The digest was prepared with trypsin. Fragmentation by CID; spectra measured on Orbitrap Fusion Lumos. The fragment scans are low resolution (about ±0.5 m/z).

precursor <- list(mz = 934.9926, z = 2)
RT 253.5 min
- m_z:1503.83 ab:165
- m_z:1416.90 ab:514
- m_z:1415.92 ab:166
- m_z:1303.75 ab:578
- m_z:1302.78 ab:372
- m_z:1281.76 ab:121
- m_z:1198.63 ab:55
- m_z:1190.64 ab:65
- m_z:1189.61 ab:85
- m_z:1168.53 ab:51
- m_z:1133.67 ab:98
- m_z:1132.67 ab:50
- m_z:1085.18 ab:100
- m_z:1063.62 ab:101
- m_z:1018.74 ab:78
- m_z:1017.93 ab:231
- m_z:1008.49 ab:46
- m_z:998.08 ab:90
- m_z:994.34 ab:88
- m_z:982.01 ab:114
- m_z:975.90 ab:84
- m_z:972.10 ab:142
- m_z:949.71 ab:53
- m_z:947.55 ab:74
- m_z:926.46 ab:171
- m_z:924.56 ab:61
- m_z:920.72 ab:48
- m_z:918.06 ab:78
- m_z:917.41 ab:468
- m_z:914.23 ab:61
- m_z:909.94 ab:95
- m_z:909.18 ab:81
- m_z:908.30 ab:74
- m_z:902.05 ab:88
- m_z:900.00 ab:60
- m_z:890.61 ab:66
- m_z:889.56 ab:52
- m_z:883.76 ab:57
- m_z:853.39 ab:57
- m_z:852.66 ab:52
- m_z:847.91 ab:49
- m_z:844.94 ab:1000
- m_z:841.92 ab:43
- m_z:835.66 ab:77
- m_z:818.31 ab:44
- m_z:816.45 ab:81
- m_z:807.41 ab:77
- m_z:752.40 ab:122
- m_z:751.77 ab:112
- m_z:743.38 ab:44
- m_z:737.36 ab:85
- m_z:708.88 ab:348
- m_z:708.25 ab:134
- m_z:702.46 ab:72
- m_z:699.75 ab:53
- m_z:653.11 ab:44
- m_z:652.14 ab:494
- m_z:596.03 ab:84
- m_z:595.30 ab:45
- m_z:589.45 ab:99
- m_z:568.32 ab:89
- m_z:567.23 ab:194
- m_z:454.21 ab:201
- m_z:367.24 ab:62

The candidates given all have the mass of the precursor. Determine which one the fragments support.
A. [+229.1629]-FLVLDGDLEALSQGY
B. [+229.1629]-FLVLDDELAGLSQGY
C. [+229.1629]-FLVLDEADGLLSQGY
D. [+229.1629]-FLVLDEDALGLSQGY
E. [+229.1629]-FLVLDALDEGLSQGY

[+229.1629]-FLVLDEADGLLSQGY, choice C.

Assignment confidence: 99%
Peaks accounted for: 367.24 (y3); 454.21 (y4); 567.23 (y5); 568.32 (y5 isotope); 589.45 (b3); 702.46 (b4); 737.36 (y7); 852.66 (y8); 1132.67 (b8); 1189.61 (b9); 1190.64 (b9 isotope); 1302.78 (b10); 1415.92 (b11)